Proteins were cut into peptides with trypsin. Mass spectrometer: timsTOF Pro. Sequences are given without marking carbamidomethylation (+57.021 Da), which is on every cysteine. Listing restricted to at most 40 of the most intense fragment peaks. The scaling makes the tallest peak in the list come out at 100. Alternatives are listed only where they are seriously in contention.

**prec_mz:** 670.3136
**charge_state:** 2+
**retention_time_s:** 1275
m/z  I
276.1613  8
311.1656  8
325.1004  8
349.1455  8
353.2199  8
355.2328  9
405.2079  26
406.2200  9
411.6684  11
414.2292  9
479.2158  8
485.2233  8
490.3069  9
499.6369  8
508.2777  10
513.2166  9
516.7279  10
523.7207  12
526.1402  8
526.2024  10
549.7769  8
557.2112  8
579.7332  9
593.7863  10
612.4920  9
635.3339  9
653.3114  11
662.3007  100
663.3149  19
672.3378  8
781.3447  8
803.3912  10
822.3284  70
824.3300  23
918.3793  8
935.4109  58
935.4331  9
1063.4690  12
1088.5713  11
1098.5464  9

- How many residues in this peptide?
  11 residues in total.

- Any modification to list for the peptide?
  No, nothing to report.

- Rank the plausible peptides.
  YLQLCPSSDTR (prob. 99%)

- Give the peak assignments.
  276.1613 y2, 662.3007 y6, 822.3284 y7, 411.6684 y7++, 935.4109 y8, 1063.4690 y9, 405.2079 b3, 918.3793 y8-NH3, 523.7207 y9-NH3++